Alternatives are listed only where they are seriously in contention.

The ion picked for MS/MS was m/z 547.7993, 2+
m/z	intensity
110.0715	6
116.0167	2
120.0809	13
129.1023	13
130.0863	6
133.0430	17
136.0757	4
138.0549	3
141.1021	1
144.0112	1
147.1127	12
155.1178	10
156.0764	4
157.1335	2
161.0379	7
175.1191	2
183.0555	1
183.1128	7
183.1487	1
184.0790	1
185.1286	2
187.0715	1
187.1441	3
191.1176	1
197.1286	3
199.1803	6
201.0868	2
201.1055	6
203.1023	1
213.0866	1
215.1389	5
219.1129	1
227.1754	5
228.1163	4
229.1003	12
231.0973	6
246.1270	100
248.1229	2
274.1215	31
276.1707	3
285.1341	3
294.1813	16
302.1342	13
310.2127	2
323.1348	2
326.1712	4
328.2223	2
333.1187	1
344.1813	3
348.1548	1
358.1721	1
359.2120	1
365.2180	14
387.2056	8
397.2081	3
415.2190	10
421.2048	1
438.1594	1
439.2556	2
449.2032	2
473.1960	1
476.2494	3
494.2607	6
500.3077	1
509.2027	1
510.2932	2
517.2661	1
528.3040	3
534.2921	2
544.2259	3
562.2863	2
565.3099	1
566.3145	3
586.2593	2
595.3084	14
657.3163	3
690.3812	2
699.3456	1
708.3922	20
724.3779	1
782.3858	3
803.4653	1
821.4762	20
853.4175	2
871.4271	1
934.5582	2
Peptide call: C[Carbamidomethyl]LILTEAFK
Posterior probability: 0.99
Mods: carbamidomethylation on C1 | Molecular formula: C50H83N11O14S | Calculated mass: 1093.5842 Da | Mass error: -0.1 ppm | Intensity explained: 74% | Bonds covered: 8 of 8 | Stretches of unproven order: none
Ion assignments:
imm F 120.0809
y1-H2O 129.1023
y1-NH3 130.0863
a1 133.0430
y1 147.1127
internal LT-CO 187.1441
internal AF-CO 191.1176
internal LT-H2O 197.1286
internal LI-CO 199.1803
internal EA 201.0868
internal TE-CO 203.1023
internal TE-H2O 213.0866
internal LT 215.1389
internal AF 219.1129
internal LI 227.1754
internal TE 231.0973
a2 246.1270
b2 274.1215
y2-H2O 276.1707
y2 294.1813
internal TEA 302.1342
internal ILT-H2O 310.2127
internal LTE-H2O 326.1712
internal ILT 328.2223
internal LTE 344.1813
internal EAF 348.1548
a3 359.2120
y3 365.2180
b3 387.2056
internal LTEA 415.2190
internal TEAF 449.2032
y4-H2O 476.2494
y4 494.2607
y5 595.3084
y6-H2O 690.3812
y6 708.3922
y7-H2O 803.4653
y7 821.4762
y8 934.5582

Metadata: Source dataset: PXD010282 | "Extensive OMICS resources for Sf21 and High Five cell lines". The study's record names Spodoptera frugiperda and Trichoplusia ni. Proteolysis was carried out with trypsin. These are deconvoluted peaks, so an ion of higher charge, the precursor included, can appear at its 1+ m/z.